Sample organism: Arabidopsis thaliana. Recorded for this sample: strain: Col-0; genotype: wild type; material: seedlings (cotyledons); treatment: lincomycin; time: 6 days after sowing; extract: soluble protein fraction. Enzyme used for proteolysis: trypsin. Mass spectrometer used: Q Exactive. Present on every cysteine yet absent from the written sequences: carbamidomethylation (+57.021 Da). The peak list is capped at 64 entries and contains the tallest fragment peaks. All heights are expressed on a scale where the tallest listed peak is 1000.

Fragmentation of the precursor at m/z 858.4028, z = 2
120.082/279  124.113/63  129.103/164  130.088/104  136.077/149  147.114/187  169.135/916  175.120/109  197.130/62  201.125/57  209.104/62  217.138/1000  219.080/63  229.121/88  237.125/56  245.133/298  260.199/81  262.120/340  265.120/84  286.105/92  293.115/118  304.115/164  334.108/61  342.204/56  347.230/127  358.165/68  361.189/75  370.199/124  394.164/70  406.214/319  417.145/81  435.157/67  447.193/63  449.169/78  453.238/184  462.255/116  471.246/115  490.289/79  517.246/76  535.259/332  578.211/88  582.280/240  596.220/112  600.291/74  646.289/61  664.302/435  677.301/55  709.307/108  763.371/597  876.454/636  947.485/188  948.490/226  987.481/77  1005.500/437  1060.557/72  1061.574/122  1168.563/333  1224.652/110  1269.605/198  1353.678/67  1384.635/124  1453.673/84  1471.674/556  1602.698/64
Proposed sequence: IMSDTYEIVEECVK
Est. probability: 99%
Other contenders: nothing close
Modified residues: only the fixed ones
Formula: C73H118N16O27S2
Precursor mass error: +6.8 ppm
Explained intensity: 64%
Bonds covered: 12 of 13
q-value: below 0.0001
Observed mass: 1714.791 Da
Residues whose order the peaks leave open: C12-V13
Annotated peaks: a(2) = 217.14 | y(7) = 876.45 | y(6) = 763.37 | y(12) = 1471.67 | y(8) = 1005.50 | y(5) = 664.30 | y(9) = 1168.56 | y(4) = 535.26 | y(3) = 406.21 | b(2) = 245.13 | y(10) = 1269.61 | y(1) = 147.11 | y(1)-H2O = 129.10 | internal SDT = 304.12 | imm(Y) = 136.08 | y(11) = 1384.64 | internal YE = 293.12 | internal EIVE = 471.25 | y(1)-NH3 = 130.09 | internal SDT-H2O = 286.11 | internal VE = 229.12 | y(12)-H2O = 1453.67 | internal TY = 265.12 | y(8)-H2O = 987.48 | y(4)-H2O = 517.25 | internal TYE = 394.16 | internal VEE = 358.17 | internal MSDT = 435.16 | y(13) = 1602.70 | internal MS = 219.08 | b(4) = 447.19 | internal MSD = 334.11 | y(5)-H2O = 646.29 | internal VE-CO = 201.13 | internal TY-CO = 237.13 | internal EIV = 342.20